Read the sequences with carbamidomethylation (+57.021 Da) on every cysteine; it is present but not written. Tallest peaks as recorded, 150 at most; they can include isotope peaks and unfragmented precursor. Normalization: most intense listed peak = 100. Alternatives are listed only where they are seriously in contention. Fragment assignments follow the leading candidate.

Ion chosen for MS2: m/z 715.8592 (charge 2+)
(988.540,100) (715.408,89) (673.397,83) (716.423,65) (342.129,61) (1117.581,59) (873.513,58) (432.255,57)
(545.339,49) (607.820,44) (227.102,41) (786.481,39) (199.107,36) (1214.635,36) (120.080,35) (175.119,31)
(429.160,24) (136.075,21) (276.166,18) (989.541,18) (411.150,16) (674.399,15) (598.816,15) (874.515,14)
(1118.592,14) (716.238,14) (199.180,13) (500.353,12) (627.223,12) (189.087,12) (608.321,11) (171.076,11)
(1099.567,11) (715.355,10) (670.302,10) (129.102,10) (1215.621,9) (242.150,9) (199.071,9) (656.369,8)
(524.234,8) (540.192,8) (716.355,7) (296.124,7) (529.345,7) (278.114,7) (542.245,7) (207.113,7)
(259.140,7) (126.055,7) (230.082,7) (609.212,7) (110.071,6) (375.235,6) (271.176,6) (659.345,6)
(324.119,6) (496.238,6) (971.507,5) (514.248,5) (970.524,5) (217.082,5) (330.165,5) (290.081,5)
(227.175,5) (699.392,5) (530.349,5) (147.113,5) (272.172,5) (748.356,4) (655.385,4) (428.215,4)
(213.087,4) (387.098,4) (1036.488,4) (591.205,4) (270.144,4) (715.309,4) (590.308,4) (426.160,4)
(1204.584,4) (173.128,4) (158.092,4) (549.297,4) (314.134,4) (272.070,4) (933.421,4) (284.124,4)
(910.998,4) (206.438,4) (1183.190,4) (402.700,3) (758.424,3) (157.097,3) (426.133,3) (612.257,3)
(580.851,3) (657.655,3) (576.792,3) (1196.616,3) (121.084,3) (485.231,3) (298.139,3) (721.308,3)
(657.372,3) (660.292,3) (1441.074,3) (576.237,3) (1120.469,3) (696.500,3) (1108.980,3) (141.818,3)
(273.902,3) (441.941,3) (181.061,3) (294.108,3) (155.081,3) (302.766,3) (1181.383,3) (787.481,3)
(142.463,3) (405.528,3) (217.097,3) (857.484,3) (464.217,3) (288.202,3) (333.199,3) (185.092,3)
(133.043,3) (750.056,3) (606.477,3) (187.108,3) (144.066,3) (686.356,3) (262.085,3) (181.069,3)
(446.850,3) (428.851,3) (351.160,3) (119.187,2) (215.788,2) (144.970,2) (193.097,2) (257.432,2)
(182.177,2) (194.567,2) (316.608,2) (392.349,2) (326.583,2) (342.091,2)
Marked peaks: y1+ +R 175.119, y2+ +T 276.166, y3+ +V 375.235, y4+ +G 432.255, y5+ +L 545.339, y6+ +Q 673.397, y7+ +I 786.481, y8+ +S 873.513, y9+ +D 988.540, y10+ +E 1117.581, y11+ +P 1214.635, y11++ 607.820, b2+ +ES 217.082, b3+ +P 314.134, y1-NH3+ 158.092, y2-NH3+ 259.140, y6-H2O+ 655.385, y6-NH3+ 656.369, y9-H2O+ 970.524, y9-NH3+ 971.507, y10-H2O+ 1099.567, y11-H2O+ 1196.616, y11-H2O++ 598.816, b2-H2O+ 199.071, b3-H2O+ 296.124, b5-H2O+ 540.192, b6-H2O+ 627.223, a2+ 189.087, int(GV-CO) 129.102, int(GV) 157.097, int(SP) 185.092, int(PE-CO) 199.107, int(PE) 227.102, int(IQ) 242.150, int(PED-H2O) 324.119, int(PED) 342.129, int(SPED) 429.160, int(PEDSI) 542.245, int(PEDSIQ) 670.302, y11++ isotope 608.321, y6-NH3+ isotope 657.372, y6+ isotope 674.399, y7+ isotope 787.481, y8+ isotope 874.515, y9+ isotope 989.541, y10+ isotope 1118.592
Peptide candidates:
1) ESPEDSIQLGVTR, near certain, 99%
PTMs: none
Calculated monoisotopic mass: 1429.7049 Da
Matched intensity: 61%
Species: Homo sapiens
Order taken from the database: E1-S2

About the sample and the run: The sample material stems from Homo sapiens. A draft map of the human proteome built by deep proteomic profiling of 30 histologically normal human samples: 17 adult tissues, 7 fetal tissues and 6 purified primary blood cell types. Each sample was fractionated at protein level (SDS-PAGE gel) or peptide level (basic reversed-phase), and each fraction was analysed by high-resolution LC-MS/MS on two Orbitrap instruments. Conditions of this sample: clinical group: histologically normal; time: adult; material: spinal cord; extract: basic reversed-phase peptide fractionation; method: basic reversed-phase fractionation, LTQ Orbitrap Elite; fraction: 22. Fragmented using HCD.